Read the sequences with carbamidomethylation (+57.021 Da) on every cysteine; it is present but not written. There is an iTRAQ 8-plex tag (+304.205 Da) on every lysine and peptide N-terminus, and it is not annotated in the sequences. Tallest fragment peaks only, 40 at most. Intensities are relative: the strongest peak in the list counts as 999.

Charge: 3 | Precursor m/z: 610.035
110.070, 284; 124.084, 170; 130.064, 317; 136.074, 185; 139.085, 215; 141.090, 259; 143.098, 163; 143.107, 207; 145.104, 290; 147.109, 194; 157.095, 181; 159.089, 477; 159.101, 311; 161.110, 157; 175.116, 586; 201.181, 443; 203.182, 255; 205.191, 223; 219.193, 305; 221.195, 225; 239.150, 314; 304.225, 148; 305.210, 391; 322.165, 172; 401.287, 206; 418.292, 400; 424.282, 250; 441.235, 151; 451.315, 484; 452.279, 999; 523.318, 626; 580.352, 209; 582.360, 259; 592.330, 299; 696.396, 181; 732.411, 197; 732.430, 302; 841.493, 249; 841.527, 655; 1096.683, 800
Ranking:
- LQADVRPTLELLR, probability 90%
Modified residues: only the fixed ones; Cleavages seen: 5 of 12; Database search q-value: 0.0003; Protein: Phospholipid-transporting ATPase (ATP9B, A0ABI7VSL4); Residues: 744-756; Order taken from the database: Q2-D4, V5-R6, P7-E10
Fragment ions: y1+ +R at 175.116; y3+ +LL at 401.287; y7+ at 841.527; y9+ +VR at 1096.683; b1+ +L at 418.292; b4+ +QAD at 732.411; int. PTLE at 441.235; intact tag at 305.210

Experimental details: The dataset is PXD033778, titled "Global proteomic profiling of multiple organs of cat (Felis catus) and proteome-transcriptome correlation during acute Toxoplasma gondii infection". In terms of species, the sample is from Felis catus. Sample conditions: time: 7 days post-infection. The proteins were cleaved with trypsin. Acquired on TripleTOF 5600.